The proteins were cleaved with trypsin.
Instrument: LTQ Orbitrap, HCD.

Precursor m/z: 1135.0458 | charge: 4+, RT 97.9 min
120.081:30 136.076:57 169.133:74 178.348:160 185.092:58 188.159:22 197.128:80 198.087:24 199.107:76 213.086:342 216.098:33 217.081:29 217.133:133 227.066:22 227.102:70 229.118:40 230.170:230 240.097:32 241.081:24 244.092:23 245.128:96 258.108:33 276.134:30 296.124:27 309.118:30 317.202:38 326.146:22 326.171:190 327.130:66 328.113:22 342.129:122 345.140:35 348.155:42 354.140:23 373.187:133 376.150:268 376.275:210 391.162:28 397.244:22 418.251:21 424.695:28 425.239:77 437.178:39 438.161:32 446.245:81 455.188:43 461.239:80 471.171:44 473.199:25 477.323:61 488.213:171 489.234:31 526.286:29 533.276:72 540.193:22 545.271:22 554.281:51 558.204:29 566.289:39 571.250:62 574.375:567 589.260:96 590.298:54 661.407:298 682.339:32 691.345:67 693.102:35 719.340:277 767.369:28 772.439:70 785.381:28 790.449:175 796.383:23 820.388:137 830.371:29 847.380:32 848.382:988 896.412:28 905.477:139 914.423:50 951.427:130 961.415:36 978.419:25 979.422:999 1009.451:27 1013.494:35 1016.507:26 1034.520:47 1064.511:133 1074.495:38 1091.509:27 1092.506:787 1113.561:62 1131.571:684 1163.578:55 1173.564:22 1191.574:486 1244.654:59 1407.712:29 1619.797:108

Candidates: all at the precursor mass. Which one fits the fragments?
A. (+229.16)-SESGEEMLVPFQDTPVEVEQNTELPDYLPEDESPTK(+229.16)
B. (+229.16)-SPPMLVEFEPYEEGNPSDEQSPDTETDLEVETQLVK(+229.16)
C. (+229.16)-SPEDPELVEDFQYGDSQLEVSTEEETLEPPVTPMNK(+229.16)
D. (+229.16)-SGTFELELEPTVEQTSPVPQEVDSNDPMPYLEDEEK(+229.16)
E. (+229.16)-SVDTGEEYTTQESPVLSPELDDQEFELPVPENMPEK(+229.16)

A

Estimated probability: 0.99
Interpreted peaks: y1 376.275, y2 477.323, y3 574.375, y4 661.407, y5 790.449, y6 905.477, y7 1034.520, y8 1131.571, y8++ 566.289, y9 1244.654, y10 1407.712, y12 1619.797, b1 317.202, b2 446.245, b3 533.276, b4 590.298, b5 719.340, b6 848.382, b7 979.422, b8 1092.506, b9 1191.574, y5-H2O 772.439, y7-H2O 1016.507, y8-H2O 1113.561, b6-H2O 830.371, b7-H2O 961.415, b8-H2O 1074.495, b9-H2O 1173.564, a2 418.251, a5 691.345, a6 820.388, a7 951.427, a8 1064.511, a9 1163.578, int. VP-CO 169.133, int. SP 185.092, int. VP 197.128, int. NT-H2O 198.087, int. TP 199.107, int. PD 213.086, int. NT 216.098, int. ES 217.081, int. PF-CO 217.133, int. PE 227.102, int. VE 229.118, int. EQ-H2O 240.097, int. QD 244.092, int. PF 245.128, int. EQ 258.108, int. FQ 276.134, int. PVE 326.171, int. QDT-H2O 327.130, int. PED 342.129, int. QDT 345.140, int. PFQ 373.187, int. PDY 376.150, int. FQD 391.162, int. PVEV 425.239, int. PEDE 471.171, int. EQNT 473.199, int. PFQD 488.213, int. LPDY 489.234, int. PVEVE 554.281, int. PEDES 558.204, int. PFQDT 589.260, int. PVEVEQ 682.339, imm(F) 120.081, imm(Y) 136.076, intact tag 230.170